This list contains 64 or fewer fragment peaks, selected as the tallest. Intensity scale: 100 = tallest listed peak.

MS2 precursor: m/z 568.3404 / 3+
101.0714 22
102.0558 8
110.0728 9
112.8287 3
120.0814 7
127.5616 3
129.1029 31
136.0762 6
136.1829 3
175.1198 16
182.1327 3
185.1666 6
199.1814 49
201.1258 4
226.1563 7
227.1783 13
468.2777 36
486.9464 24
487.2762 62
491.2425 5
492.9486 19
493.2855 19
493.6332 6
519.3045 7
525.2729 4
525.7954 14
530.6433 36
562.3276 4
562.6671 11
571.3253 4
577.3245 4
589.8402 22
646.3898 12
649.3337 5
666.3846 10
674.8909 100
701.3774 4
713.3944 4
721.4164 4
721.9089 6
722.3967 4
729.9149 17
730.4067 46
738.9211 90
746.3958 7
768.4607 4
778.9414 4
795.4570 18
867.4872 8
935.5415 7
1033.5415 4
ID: LLQGLKDLGVTAYRR
Probability: 99%
Molecular formula: C76H131N23O21; Precursor error: +6.1 ppm; Explained intensity: 71%; Backbone bonds with an ion: 8 of 14; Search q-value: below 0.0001; Protein's organism: Acididesulfobacillus acetoxydans; Neutral mass: 1701.999 Da; Stretches of unproven order: L8-R14
Peak labels: 101.07 (imm Q), 136.08 (imm Y), 175.12 (y1+), 199.18 (a2+), 201.13 (int. VT), 227.18 (b2+), 468.28 (y8++), 492.95 (y13+++), 493.29 (y13+++ M+1), 525.80 (y9++), 530.64 (y14+++), 562.33 (precursor-H2O+++), 562.67 (precursor-NH3+++), 589.84 (y10++), 646.39 (y11++), 649.33 (y5-NH3+), 666.38 (y12-NH3++), 674.89 (y12++), 729.91 (y13-H2O++), 730.41 (y13-NH3++), 738.92 (y13++), 768.46 (b7+), 795.46 (y14++), 935.54 (y8+), 1033.54 (y9-NH3+)

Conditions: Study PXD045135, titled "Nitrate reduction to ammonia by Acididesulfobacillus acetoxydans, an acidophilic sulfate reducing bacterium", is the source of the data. Source species: Acididesulfobacillus acetoxydans. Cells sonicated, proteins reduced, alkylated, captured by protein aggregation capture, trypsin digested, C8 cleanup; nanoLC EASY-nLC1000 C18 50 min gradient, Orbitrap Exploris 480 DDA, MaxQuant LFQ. Experimental condition: strain: DSM 29876; material: cells; medium: anoxic basal medium with glycerol and yeast extract; time: mid-exponential phase; treatment: sulfate as electron acceptor (20 mM sulfate). Protease used: trypsin. Precursors were fragmented using HCD; instrument: Orbitrap Exploris 480.